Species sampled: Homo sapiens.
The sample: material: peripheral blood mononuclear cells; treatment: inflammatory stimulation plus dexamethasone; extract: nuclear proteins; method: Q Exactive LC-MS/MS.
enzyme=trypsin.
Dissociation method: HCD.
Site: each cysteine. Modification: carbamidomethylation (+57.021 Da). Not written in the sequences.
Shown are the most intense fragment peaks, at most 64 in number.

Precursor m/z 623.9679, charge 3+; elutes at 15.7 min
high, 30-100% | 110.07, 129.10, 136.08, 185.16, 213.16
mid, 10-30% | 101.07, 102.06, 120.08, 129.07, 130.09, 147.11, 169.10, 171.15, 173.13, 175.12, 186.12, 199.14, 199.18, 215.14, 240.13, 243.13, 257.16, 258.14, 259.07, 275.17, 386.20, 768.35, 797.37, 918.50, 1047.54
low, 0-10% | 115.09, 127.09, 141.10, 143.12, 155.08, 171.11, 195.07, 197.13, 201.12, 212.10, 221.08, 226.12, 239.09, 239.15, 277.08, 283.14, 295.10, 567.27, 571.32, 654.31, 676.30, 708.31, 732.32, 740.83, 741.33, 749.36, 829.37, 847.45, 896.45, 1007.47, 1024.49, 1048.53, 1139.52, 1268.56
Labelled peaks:
m/z 101.07: Q immonium
m/z 102.06: E immonium
m/z 129.10: y1-H2O
m/z 130.09: y1-NH3
m/z 136.08: Y immonium
m/z 147.11: y1
m/z 185.16: a2
m/z 213.16: b2
m/z 257.16: y2-H2O
m/z 258.14: y2-NH3
m/z 275.17: y2
m/z 386.20: y3-H2O
m/z 567.27: y4
m/z 654.31: y5
m/z 708.31: y11++
m/z 768.35: y6
m/z 797.37: y13-CH4SO++
m/z 829.37: y13++
m/z 896.45: y7
m/z 1007.47: y8-NH3
m/z 1024.49: y8
m/z 1139.52: y9
Suggested sequence: VLLEM[Oxidation]EDQKNSYEQK
Match confidence: high, 99%
Mods: oxidation on M5
Calculated mass: 1868.8826 Da
Mass error: -0.4 ppm
Share of listed intensity explained: 53%
Taxon: Homo sapiens
Measured neutral mass: 1868.882 Da